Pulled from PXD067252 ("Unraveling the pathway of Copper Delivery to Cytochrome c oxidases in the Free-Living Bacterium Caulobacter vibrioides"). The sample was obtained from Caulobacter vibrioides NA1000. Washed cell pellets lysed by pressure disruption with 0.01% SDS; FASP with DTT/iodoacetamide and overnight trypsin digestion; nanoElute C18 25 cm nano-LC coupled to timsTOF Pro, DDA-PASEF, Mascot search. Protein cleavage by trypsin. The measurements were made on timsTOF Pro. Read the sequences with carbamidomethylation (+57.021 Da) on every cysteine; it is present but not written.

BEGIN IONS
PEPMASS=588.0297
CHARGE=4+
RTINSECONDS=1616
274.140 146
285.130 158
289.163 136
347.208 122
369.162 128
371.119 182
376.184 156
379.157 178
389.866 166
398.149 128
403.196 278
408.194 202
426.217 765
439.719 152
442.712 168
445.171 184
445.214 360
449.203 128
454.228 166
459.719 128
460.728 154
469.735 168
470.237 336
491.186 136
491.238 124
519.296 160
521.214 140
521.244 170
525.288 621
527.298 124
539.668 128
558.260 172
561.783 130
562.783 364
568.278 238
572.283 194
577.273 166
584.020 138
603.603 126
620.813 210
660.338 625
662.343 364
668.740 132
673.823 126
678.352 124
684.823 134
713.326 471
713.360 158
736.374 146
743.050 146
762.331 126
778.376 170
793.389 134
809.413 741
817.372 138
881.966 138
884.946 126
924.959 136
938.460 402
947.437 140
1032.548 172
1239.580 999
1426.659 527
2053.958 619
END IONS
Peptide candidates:
#1 FEKPASYTGEDSVEFHVHGGR, probability 99%
Elemental formula: C104H149N29O34 | Theoretical neutral mass: 2348.0822 Da | Intensity explained: 44% | Backbone bonds with an ion: 11 of 20 | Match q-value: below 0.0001
Assigned peaks:
289.163  y3
426.217  y4
525.288  y5
662.343  y6
809.413  y7
938.460  y8
469.735  y8^2+
562.783  y10^2+
1239.580  y11
684.823  y12^2+
713.326  y13^2+
660.338  b6
491.238  b9^2+
460.728  y8-H2O^2+
403.196  b7-H2O^2+
762.331  b14-NH3^2+
376.184  int VEF